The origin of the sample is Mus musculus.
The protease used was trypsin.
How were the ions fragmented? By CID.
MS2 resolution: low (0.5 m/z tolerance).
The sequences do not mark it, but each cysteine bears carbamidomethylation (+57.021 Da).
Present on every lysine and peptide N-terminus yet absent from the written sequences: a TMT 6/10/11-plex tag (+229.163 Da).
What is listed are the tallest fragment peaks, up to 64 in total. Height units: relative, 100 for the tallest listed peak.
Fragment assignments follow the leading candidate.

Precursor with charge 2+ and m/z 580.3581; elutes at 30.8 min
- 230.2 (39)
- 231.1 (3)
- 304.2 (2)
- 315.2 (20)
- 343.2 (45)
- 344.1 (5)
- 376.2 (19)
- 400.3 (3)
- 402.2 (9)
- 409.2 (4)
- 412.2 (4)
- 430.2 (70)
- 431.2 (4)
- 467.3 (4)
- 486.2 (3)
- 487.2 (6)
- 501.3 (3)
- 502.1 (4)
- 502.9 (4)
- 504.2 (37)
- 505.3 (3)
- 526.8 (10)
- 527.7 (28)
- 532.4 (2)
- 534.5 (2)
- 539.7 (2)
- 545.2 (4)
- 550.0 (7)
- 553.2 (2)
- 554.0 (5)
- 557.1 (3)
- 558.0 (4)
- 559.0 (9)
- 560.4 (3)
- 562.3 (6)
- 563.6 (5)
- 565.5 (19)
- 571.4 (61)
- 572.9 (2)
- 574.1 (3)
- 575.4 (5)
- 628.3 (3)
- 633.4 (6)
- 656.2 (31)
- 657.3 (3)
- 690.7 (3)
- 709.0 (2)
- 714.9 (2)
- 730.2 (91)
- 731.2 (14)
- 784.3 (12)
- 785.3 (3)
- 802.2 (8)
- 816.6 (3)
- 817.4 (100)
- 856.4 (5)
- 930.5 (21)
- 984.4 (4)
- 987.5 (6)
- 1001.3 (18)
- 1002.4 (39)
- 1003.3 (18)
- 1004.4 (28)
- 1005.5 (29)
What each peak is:
y1 +K	376.2
y3 +AG	504.2
y5 +EP	730.2
y6 +S	817.4
b1 +I	343.2
b2 +S	430.2
b3 +E	559.0
b4 +P	656.2
b6 +AG	784.3
y3-H2O	486.2
y3-NH3	487.2
b2-H2O	412.2
a1	315.2
a2	402.2
a4	628.3
precursor-H2O^2	571.4
b2 iso1	431.2
y3 iso1	505.3
b4 iso1	657.3
y5 iso1	731.2
b6 iso1	785.3
Possible peptides:
1) ISEPAGK | 50%
2) ISPEAGK | 20%
3) something else | 30%
Neutral mass: 1158.702 Da